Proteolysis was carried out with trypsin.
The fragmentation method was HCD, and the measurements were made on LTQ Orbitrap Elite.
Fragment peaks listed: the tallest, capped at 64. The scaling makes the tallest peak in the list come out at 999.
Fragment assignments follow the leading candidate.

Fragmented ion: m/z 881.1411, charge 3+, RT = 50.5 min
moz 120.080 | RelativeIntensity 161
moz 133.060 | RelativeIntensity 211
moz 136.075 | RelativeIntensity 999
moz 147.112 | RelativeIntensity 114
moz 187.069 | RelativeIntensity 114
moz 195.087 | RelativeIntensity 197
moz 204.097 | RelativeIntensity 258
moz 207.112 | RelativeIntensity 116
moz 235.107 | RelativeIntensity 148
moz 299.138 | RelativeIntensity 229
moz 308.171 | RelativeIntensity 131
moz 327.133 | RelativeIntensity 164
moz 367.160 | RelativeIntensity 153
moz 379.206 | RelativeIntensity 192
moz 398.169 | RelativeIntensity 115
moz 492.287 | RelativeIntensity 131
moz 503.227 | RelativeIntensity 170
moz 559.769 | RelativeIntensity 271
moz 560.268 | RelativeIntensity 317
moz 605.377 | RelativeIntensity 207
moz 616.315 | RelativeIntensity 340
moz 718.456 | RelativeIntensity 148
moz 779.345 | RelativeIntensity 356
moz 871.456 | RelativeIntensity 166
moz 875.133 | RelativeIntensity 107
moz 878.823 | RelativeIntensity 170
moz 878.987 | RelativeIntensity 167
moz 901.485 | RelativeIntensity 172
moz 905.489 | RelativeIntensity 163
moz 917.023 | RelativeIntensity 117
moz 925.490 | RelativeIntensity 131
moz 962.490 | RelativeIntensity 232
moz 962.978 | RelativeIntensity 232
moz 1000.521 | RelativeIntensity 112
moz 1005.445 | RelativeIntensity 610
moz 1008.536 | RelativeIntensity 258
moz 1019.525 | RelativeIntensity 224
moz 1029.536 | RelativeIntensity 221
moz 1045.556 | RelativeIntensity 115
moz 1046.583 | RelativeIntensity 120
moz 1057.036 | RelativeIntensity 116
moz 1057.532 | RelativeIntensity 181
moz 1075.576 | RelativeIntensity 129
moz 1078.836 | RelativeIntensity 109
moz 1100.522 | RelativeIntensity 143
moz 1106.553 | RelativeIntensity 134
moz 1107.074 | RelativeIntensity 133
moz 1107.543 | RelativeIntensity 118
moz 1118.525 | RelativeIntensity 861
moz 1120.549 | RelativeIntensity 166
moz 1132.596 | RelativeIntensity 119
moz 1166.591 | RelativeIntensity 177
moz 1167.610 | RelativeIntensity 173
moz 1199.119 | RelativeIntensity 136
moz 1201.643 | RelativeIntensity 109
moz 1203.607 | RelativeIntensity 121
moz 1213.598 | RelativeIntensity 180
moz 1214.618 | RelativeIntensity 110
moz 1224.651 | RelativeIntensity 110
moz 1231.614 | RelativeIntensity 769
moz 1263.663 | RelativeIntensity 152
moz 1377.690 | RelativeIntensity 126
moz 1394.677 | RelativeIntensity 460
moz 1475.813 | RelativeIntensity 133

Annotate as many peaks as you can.
  147.112 y1
  901.485 y8
  1029.536 y10
  1166.591 y11
  962.490 y19++
  1075.576 y21++
  1167.610 y23++
  195.087 b2
  308.171 b3
  379.206 b4
  492.287 b5
  605.377 b6
  718.456 b7
  1263.663 b13
  1475.813 b15
  1057.036 b21++
  1106.553 b22++
  875.133 prec-H2O+++
  1057.532 b21++ isotope

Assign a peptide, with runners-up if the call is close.
#1 HGLALLLGSTANDVLHGAPC[Carbamidomethyl]DVLAVK - almost certain